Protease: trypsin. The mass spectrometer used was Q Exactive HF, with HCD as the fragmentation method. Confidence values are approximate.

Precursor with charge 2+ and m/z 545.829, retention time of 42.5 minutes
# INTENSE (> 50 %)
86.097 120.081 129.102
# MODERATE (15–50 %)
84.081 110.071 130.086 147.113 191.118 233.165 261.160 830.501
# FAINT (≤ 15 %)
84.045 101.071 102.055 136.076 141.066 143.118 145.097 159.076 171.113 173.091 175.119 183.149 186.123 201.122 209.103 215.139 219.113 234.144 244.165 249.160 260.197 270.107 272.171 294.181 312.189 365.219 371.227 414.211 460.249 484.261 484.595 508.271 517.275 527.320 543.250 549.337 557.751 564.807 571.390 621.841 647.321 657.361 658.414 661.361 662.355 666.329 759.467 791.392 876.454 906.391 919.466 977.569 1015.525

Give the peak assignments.
84.081,immonium K-NH3
86.097,immonium L/I
120.081,immonium F
129.102,y1-H2O
130.086,y1-NH3
145.097,internal AT-CO
147.113,y1
173.091,internal AT
191.118,internal FA-CO
215.139,internal TI
219.113,internal FA
233.165,a2
260.197,y2
261.160,b2
371.227,y7-H2O++
658.414,y6
759.467,y7
830.501,y8
977.569,y9

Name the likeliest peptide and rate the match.
IFATSPTIIK
Confidence: very strong, 99%
Other possibilities: none